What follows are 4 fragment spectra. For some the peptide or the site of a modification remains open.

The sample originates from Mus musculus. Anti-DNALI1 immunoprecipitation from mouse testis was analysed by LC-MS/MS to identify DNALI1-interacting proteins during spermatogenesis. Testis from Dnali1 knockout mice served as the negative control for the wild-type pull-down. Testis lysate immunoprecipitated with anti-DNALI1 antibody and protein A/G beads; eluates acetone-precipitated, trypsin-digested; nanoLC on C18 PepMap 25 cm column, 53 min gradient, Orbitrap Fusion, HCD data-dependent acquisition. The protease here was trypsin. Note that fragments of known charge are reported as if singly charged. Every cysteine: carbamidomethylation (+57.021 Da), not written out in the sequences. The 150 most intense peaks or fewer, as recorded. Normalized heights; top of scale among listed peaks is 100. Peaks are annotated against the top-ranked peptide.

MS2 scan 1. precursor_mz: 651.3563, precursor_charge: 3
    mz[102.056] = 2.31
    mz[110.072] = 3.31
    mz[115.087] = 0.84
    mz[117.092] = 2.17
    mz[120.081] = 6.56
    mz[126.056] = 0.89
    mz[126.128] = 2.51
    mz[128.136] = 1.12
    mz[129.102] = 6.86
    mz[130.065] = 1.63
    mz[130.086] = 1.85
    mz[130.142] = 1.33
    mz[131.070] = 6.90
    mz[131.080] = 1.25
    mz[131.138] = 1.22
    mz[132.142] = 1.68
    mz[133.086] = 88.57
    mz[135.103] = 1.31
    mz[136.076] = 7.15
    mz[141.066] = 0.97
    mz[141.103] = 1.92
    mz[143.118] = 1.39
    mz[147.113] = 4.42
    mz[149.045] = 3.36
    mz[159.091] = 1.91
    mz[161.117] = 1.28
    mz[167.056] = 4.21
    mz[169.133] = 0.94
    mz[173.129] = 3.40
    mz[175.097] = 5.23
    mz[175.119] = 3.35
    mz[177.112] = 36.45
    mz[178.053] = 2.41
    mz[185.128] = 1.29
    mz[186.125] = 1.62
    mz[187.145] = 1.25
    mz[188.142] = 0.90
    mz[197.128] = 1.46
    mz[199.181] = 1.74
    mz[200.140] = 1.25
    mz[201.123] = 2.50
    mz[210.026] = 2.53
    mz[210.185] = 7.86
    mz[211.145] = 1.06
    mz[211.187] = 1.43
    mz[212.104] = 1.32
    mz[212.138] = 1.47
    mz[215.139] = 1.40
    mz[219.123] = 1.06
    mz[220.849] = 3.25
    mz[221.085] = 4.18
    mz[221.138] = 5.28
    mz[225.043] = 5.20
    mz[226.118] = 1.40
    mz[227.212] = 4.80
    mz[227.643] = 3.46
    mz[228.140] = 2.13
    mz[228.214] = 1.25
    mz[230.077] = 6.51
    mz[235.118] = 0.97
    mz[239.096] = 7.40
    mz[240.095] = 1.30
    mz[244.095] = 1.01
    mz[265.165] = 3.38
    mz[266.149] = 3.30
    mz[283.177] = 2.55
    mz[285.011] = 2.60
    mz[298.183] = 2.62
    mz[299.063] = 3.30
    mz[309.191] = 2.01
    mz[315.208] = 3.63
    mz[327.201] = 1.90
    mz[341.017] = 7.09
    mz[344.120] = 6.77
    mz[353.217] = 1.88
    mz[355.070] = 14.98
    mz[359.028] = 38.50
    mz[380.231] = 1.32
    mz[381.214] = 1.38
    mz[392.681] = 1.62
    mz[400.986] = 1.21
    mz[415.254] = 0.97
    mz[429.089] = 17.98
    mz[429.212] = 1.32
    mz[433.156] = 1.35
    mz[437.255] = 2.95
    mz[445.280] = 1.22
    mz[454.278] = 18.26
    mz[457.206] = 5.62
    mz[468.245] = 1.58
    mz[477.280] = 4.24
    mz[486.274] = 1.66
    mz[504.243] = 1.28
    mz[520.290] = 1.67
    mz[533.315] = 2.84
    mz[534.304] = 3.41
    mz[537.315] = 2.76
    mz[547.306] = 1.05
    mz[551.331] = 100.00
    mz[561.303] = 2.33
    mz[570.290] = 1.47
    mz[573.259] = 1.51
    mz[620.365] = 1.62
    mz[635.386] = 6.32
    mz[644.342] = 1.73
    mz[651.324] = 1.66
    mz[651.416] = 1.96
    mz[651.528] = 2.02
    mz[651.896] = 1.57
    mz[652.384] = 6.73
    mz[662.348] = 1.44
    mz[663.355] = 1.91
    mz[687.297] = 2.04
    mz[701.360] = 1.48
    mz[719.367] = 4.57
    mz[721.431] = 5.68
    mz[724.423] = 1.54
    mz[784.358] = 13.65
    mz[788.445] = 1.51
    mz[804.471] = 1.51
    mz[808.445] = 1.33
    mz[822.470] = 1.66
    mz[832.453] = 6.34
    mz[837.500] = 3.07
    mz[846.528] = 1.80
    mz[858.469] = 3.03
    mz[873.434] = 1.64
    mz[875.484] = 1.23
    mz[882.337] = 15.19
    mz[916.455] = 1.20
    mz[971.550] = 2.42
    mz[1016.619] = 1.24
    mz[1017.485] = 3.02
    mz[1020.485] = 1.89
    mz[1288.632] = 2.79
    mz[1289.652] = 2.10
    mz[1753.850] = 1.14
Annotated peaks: 454.278 (y4); 227.643 (y4++); 551.331 (y5 +P); 721.431 (y7 +GI); 822.470 (y8 +T); 230.077 (b2 +DN); 344.120 (b3 +N); 457.206 (b4 +L); 570.290 (b5 +L); 1017.485 (b9); 1288.632 (b12 +LTG); 701.360 (b13++ +I); 437.255 (y4-NH3); 534.304 (y5-NH3); 804.471 (y8-H2O); 429.212 (a4); 266.149 (internal PPA); 120.081 (immonium F)
Peptide call: DNNLLGKFDLTGIPPAPR[Methyl]
Certainty: uncertain, 55%
Observed mass: 1951.047 Da

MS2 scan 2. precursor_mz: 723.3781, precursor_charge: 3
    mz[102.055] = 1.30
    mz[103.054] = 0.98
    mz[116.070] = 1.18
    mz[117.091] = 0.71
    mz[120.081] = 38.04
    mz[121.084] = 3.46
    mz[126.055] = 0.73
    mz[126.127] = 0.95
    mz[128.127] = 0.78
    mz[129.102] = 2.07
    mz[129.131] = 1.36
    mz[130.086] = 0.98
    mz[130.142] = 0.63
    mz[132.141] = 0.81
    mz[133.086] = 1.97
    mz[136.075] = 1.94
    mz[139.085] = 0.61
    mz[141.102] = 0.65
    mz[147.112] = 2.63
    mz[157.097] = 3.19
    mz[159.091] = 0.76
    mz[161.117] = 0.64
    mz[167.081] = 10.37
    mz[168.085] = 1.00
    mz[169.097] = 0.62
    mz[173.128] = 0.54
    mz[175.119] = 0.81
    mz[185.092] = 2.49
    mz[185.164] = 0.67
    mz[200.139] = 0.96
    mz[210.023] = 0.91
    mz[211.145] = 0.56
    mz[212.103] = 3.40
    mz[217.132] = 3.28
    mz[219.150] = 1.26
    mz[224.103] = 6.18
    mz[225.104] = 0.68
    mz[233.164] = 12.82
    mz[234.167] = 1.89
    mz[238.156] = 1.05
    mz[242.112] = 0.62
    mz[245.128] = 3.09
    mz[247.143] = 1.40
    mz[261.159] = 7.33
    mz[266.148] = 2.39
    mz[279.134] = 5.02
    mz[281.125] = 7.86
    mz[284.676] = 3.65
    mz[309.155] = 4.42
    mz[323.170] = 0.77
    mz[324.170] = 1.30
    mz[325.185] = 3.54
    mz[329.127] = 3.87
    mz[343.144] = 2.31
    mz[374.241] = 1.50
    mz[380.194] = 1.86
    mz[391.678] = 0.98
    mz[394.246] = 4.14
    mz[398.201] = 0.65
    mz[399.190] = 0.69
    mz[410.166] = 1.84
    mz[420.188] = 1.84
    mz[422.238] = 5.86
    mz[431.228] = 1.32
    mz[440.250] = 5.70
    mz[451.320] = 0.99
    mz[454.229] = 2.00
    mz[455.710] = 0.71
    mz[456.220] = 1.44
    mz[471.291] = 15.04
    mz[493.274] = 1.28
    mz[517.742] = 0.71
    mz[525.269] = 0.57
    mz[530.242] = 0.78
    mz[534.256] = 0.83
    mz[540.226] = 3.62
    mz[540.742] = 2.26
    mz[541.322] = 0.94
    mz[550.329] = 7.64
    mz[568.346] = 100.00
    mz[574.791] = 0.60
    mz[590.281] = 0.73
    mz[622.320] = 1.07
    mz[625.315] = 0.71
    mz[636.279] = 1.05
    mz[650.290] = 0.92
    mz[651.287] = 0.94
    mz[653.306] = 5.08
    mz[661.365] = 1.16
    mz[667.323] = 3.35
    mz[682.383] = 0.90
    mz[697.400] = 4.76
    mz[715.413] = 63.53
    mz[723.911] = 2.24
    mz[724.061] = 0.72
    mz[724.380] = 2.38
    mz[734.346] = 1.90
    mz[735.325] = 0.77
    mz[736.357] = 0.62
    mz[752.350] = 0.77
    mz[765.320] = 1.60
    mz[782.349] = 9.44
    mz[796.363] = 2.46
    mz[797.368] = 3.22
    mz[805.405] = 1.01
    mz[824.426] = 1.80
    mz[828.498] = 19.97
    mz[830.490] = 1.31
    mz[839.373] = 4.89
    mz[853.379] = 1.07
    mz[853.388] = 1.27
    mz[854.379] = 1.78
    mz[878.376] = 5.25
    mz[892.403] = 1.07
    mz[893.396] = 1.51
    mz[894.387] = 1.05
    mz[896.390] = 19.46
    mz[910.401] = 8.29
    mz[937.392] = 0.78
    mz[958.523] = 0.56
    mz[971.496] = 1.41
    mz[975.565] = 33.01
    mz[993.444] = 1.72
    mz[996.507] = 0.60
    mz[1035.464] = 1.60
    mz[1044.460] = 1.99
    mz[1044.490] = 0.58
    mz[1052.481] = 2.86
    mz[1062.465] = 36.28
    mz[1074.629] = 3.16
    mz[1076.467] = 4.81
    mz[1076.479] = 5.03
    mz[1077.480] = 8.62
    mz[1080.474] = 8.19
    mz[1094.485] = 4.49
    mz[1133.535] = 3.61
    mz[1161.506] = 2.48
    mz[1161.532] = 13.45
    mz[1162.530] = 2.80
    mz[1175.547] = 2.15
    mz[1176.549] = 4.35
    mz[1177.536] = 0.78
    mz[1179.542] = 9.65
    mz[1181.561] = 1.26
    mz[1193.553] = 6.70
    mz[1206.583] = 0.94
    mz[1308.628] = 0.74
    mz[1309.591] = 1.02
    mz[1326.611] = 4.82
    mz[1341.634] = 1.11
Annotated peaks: no ion series assigned
Peptide call: unknown
Observed mass: 2167.112 Da

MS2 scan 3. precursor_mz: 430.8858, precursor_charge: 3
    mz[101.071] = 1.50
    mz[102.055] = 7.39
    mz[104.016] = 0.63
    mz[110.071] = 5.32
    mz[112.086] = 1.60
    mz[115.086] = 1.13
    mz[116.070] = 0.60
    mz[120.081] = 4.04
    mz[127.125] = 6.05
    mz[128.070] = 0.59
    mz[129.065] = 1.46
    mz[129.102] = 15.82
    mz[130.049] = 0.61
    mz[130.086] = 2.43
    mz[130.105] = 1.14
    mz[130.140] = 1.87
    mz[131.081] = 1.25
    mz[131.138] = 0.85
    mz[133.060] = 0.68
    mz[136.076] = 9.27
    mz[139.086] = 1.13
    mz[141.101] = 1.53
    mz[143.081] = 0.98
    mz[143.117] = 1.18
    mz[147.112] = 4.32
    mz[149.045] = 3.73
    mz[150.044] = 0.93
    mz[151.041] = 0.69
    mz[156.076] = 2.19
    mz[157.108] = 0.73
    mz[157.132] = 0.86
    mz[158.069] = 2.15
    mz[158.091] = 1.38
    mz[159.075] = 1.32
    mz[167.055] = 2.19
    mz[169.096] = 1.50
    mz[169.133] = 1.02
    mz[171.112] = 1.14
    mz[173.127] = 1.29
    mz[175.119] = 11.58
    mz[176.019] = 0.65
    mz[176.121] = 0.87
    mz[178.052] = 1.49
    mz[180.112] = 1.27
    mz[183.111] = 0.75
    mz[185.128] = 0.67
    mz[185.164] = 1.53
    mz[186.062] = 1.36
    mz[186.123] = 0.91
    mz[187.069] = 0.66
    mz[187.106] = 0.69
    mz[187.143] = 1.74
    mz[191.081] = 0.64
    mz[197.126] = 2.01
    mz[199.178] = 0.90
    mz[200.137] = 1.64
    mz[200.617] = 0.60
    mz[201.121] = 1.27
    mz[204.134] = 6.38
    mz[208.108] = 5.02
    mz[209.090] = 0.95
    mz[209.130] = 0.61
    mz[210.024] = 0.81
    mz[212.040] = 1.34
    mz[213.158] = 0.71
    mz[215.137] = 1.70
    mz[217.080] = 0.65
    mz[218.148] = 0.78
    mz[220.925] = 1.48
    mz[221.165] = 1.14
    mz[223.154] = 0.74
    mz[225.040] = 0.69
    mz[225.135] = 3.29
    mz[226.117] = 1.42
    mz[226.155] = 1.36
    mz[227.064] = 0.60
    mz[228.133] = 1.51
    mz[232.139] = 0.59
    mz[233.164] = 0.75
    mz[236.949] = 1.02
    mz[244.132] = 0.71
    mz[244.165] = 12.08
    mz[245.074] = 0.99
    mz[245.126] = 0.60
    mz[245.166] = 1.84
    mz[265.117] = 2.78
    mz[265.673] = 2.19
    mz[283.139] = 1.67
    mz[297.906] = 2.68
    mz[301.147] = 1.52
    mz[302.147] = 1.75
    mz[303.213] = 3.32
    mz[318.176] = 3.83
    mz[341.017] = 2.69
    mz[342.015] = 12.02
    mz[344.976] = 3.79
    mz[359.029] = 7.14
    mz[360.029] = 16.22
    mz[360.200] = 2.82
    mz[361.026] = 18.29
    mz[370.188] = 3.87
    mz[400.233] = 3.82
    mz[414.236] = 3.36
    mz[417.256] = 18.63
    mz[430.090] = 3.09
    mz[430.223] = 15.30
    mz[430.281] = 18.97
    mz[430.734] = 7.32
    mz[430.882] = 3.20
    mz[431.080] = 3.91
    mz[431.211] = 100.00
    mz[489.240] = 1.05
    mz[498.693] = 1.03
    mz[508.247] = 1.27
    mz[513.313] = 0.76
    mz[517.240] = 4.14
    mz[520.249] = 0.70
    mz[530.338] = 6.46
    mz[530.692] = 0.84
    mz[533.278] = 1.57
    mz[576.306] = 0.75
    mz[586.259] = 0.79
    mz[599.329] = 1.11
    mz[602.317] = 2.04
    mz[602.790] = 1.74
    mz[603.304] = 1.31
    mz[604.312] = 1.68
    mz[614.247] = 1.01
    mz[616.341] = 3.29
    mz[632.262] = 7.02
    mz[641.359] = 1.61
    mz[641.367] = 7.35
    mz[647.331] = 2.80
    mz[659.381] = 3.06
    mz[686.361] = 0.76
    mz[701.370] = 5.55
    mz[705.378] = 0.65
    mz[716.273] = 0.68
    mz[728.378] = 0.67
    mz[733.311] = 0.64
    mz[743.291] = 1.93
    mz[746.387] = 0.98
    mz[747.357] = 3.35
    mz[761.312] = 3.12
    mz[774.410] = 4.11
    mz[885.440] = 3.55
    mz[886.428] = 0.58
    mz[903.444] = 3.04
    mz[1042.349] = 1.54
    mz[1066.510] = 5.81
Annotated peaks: no ion series assigned
Peptide call: no reliable match
Observed mass: 1289.636 Da

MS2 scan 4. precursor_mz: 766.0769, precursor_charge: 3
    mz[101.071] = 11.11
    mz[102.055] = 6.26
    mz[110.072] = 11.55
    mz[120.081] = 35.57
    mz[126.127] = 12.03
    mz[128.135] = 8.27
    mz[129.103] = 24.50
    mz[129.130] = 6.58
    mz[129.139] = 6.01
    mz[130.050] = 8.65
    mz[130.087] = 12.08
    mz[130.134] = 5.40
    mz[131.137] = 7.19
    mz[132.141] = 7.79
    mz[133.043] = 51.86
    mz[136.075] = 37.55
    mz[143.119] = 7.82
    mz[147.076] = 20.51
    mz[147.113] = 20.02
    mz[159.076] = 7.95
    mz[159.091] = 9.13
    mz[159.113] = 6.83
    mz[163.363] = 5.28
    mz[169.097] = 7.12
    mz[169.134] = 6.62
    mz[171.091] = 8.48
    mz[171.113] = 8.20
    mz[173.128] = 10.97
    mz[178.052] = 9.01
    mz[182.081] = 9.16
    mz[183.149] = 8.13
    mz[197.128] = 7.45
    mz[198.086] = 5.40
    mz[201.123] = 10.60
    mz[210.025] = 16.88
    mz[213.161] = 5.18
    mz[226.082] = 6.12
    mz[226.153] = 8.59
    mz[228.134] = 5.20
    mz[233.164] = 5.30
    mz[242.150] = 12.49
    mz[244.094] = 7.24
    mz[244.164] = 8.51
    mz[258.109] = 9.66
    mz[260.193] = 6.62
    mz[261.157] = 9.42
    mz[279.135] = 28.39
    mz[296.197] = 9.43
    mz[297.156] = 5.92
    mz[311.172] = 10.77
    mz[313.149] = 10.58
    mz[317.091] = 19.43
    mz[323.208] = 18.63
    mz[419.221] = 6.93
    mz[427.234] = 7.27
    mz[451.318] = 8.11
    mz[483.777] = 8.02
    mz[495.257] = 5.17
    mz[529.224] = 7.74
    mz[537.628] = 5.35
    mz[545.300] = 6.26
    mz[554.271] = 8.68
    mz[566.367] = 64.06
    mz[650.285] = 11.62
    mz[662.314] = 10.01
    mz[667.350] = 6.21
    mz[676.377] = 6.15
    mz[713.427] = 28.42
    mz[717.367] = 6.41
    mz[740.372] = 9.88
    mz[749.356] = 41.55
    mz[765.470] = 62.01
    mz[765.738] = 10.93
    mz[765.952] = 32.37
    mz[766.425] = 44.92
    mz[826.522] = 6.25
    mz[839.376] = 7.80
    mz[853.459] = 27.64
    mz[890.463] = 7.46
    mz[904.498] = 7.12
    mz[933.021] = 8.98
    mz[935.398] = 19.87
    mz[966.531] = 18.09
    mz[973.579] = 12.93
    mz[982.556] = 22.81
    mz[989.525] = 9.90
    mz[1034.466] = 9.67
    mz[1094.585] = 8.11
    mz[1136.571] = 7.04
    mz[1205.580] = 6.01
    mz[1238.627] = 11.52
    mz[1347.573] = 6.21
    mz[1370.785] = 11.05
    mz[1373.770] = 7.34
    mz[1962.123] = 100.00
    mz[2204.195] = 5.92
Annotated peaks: 147.113 (y1 +K); 244.164 (y2 +P); 566.367 (y5 +PPK); 713.427 (y6 +F); 826.522 (y7 +I); 973.579 (y8 +F); 1370.785 (y13); 933.021 (y18++); 1962.123 (y19 +P); 129.103 (y1-H2O); 130.087 (y1-NH3); 226.153 (y2-H2O); 317.091 (b3-H2O); 147.076 (a2); 228.134 (internal LGG); 323.208 (internal PPK); 120.081 (immonium F); 133.043 (immonium C(cam))
Peptide call: SSCPPGNILGGPSVFIFPPKPK
Certainty: probable, 90%
Chemical formula: C107H166N26O28S
Mass error: +0.1 ppm
Bonds covered: 9 of 21
Observed mass: 2295.209 Da